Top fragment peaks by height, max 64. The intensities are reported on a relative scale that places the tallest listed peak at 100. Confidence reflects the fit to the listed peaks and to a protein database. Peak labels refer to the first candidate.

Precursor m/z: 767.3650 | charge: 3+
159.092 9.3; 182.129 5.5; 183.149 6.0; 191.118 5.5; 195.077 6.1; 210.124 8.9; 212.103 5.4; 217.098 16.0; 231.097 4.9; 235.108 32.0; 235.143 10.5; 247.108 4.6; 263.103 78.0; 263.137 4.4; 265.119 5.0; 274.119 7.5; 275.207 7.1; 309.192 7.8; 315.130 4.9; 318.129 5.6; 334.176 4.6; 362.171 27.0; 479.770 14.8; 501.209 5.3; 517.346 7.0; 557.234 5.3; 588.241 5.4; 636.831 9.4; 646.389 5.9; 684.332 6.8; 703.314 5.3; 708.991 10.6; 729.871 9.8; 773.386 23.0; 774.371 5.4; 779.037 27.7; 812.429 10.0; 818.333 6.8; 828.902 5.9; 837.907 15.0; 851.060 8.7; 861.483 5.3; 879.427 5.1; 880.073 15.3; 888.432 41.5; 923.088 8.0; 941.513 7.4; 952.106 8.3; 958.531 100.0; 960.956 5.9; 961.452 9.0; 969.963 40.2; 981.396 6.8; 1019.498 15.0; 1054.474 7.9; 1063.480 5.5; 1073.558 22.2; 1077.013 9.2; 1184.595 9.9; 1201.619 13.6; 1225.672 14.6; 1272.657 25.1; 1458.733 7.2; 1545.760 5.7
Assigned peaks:
- 159.09: Imm-W
- 231.10: int TE
- 235.11: a2
- 235.14: int VY-CO
- 247.11: int YT-H2O
- 263.10: b2
- 263.14: int VY
- 265.12: int YT
- 274.12: int SW
- 275.21: y2
- 315.13: int AQD
- 318.13: int TES
- 334.18: a3
- 362.17: b3
- 479.77: y8++
- 501.21: int WAQD
- 517.35: y4
- 636.83: y11++
- 646.39: y5
- 684.33: int PSQENK
- 729.87: y12++
- 773.39: y13++
- 828.90: y14-H2O++
- 837.91: y14++
- 861.48: y7
- 879.43: y15-H2O++
- 888.43: y15++
- 941.51: y8-NH3
- 958.53: y8
- 960.96: y16-H2O++
- 961.45: y16-NH3++
- 969.96: y16++
- 1019.50: y17++
- 1073.56: y9
- 1077.01: y18++
- 1184.60: y10-NH3
- 1201.62: y10
- 1272.66: y11
- 1458.73: y12
- 1545.76: y13
Suggested sequence: FDVYTESWAQDPSQENKKK, 99%
Modifications: none
Molecular formula: C102H150N26O35
Bond coverage: 15 of 18
Taxon: Homo sapiens
Residues the ladder does not order: S13-Q14, N16-K17

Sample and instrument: Taxonomy: Homo sapiens. Fragmentation mode: HCD.